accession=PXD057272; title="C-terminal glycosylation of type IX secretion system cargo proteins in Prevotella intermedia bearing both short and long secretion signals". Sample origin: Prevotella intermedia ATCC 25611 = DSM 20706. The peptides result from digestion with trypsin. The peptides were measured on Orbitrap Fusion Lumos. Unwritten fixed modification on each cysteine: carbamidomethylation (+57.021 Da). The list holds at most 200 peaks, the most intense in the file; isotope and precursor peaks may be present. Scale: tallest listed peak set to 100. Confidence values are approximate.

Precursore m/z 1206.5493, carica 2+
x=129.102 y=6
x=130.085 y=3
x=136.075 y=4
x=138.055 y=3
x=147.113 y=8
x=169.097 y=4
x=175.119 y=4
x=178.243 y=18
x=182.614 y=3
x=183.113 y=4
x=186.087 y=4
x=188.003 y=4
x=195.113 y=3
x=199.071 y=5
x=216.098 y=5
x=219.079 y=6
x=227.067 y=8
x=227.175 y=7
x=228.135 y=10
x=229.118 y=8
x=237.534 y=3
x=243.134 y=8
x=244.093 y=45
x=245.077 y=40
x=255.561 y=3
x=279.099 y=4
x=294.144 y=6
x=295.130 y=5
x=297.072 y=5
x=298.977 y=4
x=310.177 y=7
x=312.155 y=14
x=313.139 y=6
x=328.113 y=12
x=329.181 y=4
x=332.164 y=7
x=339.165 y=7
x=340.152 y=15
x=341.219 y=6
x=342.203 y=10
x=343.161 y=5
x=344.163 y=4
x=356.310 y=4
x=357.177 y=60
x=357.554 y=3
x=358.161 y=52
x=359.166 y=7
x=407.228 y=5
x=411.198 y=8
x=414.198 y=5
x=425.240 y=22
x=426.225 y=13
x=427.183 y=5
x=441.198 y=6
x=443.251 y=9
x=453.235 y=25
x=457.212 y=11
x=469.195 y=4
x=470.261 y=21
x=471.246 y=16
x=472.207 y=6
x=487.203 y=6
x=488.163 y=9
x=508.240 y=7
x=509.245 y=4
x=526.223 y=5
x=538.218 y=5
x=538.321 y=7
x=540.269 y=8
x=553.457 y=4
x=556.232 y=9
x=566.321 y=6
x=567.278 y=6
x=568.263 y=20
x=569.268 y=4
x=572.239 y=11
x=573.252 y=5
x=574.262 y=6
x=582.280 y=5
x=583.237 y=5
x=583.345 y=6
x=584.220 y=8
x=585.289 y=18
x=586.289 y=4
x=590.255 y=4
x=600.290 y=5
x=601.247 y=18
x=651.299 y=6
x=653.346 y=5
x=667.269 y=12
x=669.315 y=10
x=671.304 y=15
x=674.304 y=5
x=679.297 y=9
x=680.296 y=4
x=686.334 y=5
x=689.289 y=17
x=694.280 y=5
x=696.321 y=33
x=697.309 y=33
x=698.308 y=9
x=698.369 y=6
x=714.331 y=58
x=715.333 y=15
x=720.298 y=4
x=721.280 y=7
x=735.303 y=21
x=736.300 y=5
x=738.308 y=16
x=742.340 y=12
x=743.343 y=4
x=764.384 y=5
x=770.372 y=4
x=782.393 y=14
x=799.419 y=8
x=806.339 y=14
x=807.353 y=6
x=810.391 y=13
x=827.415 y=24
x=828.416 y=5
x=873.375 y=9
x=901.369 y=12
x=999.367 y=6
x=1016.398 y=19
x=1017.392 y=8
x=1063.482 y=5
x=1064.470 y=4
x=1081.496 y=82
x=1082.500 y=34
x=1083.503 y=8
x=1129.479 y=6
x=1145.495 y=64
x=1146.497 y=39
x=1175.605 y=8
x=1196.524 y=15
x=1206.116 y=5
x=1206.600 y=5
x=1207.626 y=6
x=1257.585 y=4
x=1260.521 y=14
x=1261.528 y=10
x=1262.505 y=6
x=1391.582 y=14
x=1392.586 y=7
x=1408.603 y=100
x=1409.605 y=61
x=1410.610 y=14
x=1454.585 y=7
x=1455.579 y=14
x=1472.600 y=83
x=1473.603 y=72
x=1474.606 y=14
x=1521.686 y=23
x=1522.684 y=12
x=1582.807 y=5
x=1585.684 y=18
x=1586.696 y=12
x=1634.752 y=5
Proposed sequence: EDLLNEIIPDDPNQAYDM(+15.99)YK
Estimated probability: 99%
Modified residues: oxidation on M18 | Elemental formula: C105H158N24O39S | Precursor mass error: +0.1 ppm | Bond coverage: 15 of 19 | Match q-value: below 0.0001
Assigned peaks: y1-H2O = 129.102; y1-NH3 = 130.085; Y immonium = 136.075; y1 = 147.113; internal-NE-CO = 216.098; b2-H2O = 227.067; internal-LL = 227.175; internal-LN = 228.135; internal-DL = 229.118; internal-EI = 243.134; internal-NE = 244.093; b2 = 245.077; internal-YD = 279.099; y2 = 310.177; internal-PDD = 328.113; internal-LNE-H2O = 339.165; b3-H2O = 340.152; internal-LLN = 341.219; internal-DLL = 342.203; internal-LNE = 357.177; b3 = 358.161; b3+i = 359.166; internal-PNQA = 411.198; internal-IPDD = 441.198; a4 = 443.251; b4-H2O = 453.235; y3 = 457.212; internal-LLNE = 470.261; b4 = 471.246; y4-CH4SO = 508.240; y4-CH4SO+i = 509.245; b5-H2O = 567.278; b5-NH3 = 568.263; b5-NH3+i = 569.268; y4 = 572.239; internal-PNQAY = 574.262; b5 = 585.289; b5+i = 586.289; internal-PDDPNQ = 667.269; y5-CH4SO = 671.304; a6 = 686.334; internal-PNQAYD = 689.289; b6-H2O = 696.321; b6-NH3 = 697.309; b6-NH3+i = 698.308; b6 = 714.331; b6+i = 715.333; y5 = 735.303; y5+i = 736.300; y6-CH4SO = 742.340; y6-CH4SO+i = 743.343; a7 = 799.419; y6 = 806.339; b7-NH3 = 810.391; b7 = 827.415; b7+i = 828.416; y9-CH4SO = 1081.496; y9-CH4SO+i = 1082.500; y9-CH4SO+2i = 1083.503; y9 = 1145.495; y9+i = 1146.497; y10-CH4SO = 1196.524; y10 = 1260.521; y10+i = 1261.528; y12-CH4SO = 1408.603; y12-CH4SO+i = 1409.605; y12-CH4SO+2i = 1410.610; y12-H2O = 1454.585; y12-NH3 = 1455.579; y12 = 1472.600; y12+i = 1473.603; y12+2i = 1474.606; y13-CH4SO = 1521.686; y13-CH4SO+i = 1522.684; y13 = 1585.684; y13+i = 1586.696